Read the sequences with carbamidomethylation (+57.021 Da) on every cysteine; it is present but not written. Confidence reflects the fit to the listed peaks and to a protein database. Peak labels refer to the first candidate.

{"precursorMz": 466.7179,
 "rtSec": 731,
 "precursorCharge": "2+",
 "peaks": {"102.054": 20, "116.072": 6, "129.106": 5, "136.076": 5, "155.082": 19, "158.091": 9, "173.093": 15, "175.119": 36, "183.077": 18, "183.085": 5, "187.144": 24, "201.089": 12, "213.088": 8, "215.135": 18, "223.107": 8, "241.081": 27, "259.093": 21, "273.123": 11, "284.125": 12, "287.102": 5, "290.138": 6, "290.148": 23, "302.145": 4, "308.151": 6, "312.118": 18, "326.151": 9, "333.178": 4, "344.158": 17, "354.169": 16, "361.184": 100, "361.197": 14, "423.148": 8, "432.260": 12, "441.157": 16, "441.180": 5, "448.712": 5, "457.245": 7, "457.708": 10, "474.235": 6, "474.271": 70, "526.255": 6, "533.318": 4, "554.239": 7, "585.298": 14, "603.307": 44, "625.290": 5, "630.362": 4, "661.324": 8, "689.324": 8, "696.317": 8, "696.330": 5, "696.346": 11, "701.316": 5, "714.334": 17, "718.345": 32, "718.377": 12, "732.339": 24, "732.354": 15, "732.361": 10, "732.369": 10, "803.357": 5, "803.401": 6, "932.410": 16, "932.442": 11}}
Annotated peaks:
ion	m/z
y3	361.18
y4	474.27
y5	603.31
y1	175.12
internal EE-H2O	241.08
y2	290.15
internal EE	259.09
a1	102.05
b2-H2O	183.08
b3-H2O	312.12
y3-NH3	344.16
y6-H2O	714.33
b4-H2O	441.16
y6	732.35
a2	173.09
y5-H2O	585.30
b2	201.09
y2-NH3	273.12
prec	932.44
prec-H2O^2	457.71
y1-NH3	158.09
y4-NH3	457.25
b5-H2O	554.24
y7	803.40
b6-H2O	625.29
Top candidate: EAEELADR
How sure: confident
PTMs: none; Formula: C37H61N11O17; Precursor mass error: -3.7 ppm; Bonds covered: 7 of 7; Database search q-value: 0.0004; Observed mass: 931.421 Da

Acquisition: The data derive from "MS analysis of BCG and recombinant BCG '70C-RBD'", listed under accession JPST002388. Conditions of this sample: organism: Mycobacterium bovis BCG; medium: Sauton medium; extract: SDS-PAGE gel band, in-gel trypsin digest. Proteolysis: trypsin. Mass spectrometer: TripleTOF 5600.